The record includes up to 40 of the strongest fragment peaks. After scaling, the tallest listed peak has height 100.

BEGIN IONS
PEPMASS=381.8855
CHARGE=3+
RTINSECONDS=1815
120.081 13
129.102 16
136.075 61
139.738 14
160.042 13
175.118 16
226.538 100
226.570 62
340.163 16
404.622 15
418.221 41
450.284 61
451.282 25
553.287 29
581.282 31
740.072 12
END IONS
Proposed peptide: RFNYIFKR [good]
Chemical formula: C55H82N16O11; Theoretical neutral mass: 1142.6349 Da; Mass error: -0.2 ppm; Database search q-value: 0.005; Neutral mass: 1142.635 Da
Ions assigned: 175.118: y_1, 450.284: y_3, 418.221: b_3, 581.282: b_4, 553.287: a_4, 120.081: immonium F, 136.075: immonium Y

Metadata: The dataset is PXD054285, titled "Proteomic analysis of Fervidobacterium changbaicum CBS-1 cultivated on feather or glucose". Sampled organism(s): Fervidobacterium changbaicum. Recorded for this sample: strain: CBS-1; genome: CP026721. Proteins were cut into peptides with trypsin. Instrument for these spectra: Orbitrap Exploris 480.